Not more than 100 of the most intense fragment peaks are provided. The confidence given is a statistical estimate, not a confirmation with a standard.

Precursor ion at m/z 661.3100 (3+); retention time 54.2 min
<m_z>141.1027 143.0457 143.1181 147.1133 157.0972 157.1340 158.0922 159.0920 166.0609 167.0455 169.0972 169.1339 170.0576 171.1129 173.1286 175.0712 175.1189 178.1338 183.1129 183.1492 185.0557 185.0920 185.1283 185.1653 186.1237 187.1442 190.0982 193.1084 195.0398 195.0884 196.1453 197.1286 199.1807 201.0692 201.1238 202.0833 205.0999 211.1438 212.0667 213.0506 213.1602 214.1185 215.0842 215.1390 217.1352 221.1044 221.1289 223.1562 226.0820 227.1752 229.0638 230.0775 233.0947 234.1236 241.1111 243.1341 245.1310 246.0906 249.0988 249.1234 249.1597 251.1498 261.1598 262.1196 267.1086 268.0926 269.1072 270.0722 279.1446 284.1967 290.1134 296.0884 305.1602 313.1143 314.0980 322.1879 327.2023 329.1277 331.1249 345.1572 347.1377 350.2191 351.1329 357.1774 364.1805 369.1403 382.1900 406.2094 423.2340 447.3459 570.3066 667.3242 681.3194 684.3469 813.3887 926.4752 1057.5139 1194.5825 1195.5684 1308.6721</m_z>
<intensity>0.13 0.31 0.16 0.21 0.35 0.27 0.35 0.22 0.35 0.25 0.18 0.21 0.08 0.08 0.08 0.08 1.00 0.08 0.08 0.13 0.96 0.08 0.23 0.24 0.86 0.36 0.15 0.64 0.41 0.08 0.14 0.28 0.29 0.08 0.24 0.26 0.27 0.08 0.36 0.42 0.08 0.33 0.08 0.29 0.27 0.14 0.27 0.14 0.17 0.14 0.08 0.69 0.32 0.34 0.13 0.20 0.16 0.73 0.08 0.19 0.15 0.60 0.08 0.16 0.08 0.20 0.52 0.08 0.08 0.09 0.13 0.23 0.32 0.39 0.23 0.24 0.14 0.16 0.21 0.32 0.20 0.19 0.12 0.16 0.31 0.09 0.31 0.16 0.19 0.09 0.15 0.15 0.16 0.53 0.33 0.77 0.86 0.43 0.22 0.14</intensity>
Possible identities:
- DNTMNVIHMLENFTFR: 0.99
Modified residues: none
Molecular formula: C86H132N24O26S2
Error: -5.3 ppm
Cleavages seen: 11 of 15
From protein: Dual specificity tyrosine-phosphorylation-regulated kinase 2 (DYRK2, Q92630)
Protein positions: 279-294
Taxon: Homo sapiens
Assigned peaks: 175.1189 is y(1), 1057.5139 is y(8), 926.4752 is y(7), 230.0775 is b(2), 684.3469 is y(5), 1194.5825 is y(9), 213.0506 is b(2)-17, 313.1143 is b(3)-18, 212.0667 is b(2)-18, 158.0922 is y(1)-17, 813.3887 is y(6), 305.1602 is y(2)-17, 345.1572 is internal MNV, 382.1900 is internal IHM, 202.0833 is a(2), 322.1879 is y(2), 314.0980 is b(3)-17, 331.1249 is b(3), 347.1377 is internal NTM, 423.2340 is y(3), 350.2191 is internal VIH, 406.2094 is y(3)-17, 329.1277 is internal NTM-18, 357.1774 is internal LEN, 570.3066 is y(4), 667.3242 is y(5)-17, 327.2023 is internal NVI

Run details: Sampled organism(s): Homo sapiens. Conditions of this sample: material: urinary exosomes. Enzyme: trypsin. MS/MS fragmentation: HCD.